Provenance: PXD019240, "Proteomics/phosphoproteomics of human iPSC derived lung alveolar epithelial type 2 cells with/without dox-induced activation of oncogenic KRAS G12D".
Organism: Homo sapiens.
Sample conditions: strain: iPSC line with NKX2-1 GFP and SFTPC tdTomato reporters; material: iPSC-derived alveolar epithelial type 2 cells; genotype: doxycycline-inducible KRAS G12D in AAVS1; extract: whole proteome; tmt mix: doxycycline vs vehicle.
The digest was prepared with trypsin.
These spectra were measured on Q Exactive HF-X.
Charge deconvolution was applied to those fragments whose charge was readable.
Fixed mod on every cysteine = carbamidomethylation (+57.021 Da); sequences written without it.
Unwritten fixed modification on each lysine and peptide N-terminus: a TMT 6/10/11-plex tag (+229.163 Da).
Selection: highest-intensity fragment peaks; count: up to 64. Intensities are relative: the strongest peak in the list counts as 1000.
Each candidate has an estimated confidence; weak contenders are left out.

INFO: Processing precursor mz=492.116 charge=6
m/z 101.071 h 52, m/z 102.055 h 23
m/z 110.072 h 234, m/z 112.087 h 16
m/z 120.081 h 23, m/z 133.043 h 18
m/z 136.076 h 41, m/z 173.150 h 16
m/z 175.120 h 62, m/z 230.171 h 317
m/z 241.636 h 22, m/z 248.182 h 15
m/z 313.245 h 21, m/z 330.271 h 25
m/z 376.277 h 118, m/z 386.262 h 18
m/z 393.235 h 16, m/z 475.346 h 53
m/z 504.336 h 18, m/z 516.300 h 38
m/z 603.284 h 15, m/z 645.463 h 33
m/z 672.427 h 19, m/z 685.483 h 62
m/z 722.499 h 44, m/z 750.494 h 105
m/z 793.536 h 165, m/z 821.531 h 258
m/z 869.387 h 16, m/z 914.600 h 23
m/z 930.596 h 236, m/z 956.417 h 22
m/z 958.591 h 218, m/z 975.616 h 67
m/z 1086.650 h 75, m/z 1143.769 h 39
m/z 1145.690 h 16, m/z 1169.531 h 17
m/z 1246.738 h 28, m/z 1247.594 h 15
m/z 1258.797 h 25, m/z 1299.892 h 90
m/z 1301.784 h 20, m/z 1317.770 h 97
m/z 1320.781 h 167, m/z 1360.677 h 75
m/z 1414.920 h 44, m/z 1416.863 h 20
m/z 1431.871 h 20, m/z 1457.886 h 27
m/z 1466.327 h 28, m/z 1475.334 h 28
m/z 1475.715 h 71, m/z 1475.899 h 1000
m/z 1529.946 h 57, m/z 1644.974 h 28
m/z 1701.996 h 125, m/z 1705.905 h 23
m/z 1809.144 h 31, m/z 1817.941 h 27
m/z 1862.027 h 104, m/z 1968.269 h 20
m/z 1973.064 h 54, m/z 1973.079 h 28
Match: YKAHQCGDDDKTRPLVK (99%)
Formula: C118[13C]16H219N31[15N]4O36S
Backbone bonds with an ion: 13 of 16
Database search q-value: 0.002
Protein match: Telomerase RNA component interacting RNase (TRIR, Q9BQ61)
Residues: 160-176
Residues whose order the peaks leave open: K11-R13, P14-L15
Matched peaks:
376.277  y1 +K
475.346  y2 +V
685.483  y4 +PL
1299.892  y7 +KTR
1414.920  y8 +D
1529.946  y9 +D
1644.974  y10 +D
1701.996  y11 +G
1862.027  y12 +C
393.235  b1 +Y
750.494  b2 +K
821.531  b3 +A
958.591  b4 +H
1086.650  b5 +Q
1973.064  y13-NH3
722.499  a2
793.536  a3
930.596  a4
101.071  Imm-Q
110.072  Imm-H
112.087  Imm-R-NH3
133.043  Imm-C(cam)
136.076  Imm-Y
230.171  intact tag